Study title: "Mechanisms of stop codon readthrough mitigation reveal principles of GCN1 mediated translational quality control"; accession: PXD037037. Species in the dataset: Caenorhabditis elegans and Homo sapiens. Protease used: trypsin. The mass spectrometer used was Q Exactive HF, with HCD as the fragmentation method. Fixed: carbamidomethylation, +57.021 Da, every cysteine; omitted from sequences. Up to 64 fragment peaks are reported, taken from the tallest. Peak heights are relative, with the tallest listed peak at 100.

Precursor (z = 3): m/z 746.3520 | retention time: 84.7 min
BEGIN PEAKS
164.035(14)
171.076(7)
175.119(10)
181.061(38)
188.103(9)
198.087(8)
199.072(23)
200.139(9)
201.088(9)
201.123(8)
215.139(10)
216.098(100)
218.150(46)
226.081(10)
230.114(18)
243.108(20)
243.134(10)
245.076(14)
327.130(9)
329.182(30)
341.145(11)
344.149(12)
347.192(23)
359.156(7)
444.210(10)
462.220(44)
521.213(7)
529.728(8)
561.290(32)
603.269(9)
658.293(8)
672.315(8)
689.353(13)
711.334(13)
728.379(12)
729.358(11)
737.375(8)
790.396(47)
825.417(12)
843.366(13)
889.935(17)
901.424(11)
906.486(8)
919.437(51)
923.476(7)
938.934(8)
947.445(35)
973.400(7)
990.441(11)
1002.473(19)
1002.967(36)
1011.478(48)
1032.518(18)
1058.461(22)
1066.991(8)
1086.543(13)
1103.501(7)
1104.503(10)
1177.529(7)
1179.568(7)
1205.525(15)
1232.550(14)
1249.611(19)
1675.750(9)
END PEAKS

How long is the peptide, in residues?
19 amino acid residues.

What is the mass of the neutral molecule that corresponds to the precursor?
Take the m/z, subtract 1.00728, multiply what remains by 3, and you get 2236.034 Da.

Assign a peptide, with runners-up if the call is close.
SQQDEERANFLETQVDEAK (confident, 99%)

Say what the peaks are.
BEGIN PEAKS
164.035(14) [?]
171.076(7) [?]
175.119(10) [?]
181.061(38) [?]
188.103(9) [a(2)]
198.087(8) [b(2)-H2O]
199.072(23) [b(2)-NH3]
200.139(9) [y(2)-H2O]
201.088(9) [int EA]
201.123(8) [y(2)-NH3]
215.139(10) [int LE-CO]
216.098(100) [b(2)]
218.150(46) [y(2)]
226.081(10) [?]
230.114(18) [int TQ]
243.108(20) [?]
243.134(10) [int LE]
245.076(14) [int DE]
327.130(9) [b(3)-NH3]
329.182(30) [y(3)-H2O]
341.145(11) [int ETQ-H2O]
344.149(12) [?]
347.192(23) [y(3)]
359.156(7) [int ETQ]
444.210(10) [y(4)-H2O]
462.220(44) [y(4)]
521.213(7) [b(9)-NH3(2+)]
529.728(8) [b(9)(2+)]
561.290(32) [y(5)]
603.269(9) [b(10)(2+)]
658.293(8) [?]
672.315(8) [y(6)-NH3]
689.353(13) [y(6)]
711.334(13) [?]
728.379(12) [?]
729.358(11) [?]
737.375(8) [?]
790.396(47) [y(7)]
825.417(12) [y(14)(2+)]
843.366(13) [?]
889.935(17) [y(15)(2+)]
901.424(11) [y(8)-H2O]
906.486(8) [?]
919.437(51) [y(8)]
923.476(7) [?]
938.934(8) [y(16)-NH3(2+)]
947.445(35) [y(16)(2+)]
973.400(7) [?]
990.441(11) [?]
1002.473(19) [y(17)-H2O(2+)]
1002.967(36) [y(17)-NH3(2+)]
1011.478(48) [y(17)(2+)]
1032.518(18) [y(9)]
1058.461(22) [b(9)]
1066.991(8) [y(18)-NH3(2+)]
1086.543(13) [?]
1103.501(7) [?]
1104.503(10) [?]
1177.529(7) [a(10)]
1179.568(7) [?]
1205.525(15) [b(10)]
1232.550(14) [?]
1249.611(19) [?]
1675.750(9) [?]
END PEAKS